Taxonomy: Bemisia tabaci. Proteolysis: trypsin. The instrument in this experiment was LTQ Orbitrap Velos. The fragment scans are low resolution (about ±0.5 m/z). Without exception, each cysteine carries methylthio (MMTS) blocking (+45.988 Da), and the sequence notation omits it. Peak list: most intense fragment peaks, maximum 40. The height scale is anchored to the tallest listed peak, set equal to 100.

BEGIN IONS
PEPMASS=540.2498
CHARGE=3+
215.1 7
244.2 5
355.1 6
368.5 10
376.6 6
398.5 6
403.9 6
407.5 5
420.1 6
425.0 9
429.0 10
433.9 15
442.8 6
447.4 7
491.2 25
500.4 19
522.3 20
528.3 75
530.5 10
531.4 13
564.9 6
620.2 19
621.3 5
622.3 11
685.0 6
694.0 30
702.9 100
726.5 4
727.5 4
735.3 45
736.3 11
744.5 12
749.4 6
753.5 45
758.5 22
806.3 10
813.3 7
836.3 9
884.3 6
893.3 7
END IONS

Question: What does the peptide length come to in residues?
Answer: Number of residues: 14.

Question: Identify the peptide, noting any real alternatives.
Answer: {"LTWHTSSADEDTQK": 0.99}

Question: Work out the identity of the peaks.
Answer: 215.1 = b2; 403.9 = y7²⁺; 433.9 = b8-H2O²⁺; 442.8 = b8²⁺; 447.4 = y8²⁺; 491.2 = y4; 500.4 = b9²⁺; 564.9 = b10²⁺; 620.2 = y5; 622.3 = b11²⁺; 694.0 = y12-H2O²⁺; 702.9 = y12²⁺; 735.3 = y6; 736.3 = y6+i; 753.5 = y13²⁺; 806.3 = y7; 813.3 = b7; 884.3 = b8; 893.3 = y8

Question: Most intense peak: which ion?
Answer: m/z 702.9 = y12²⁺; the last 12 residues (WHTSSADEDTQK), charge 2+.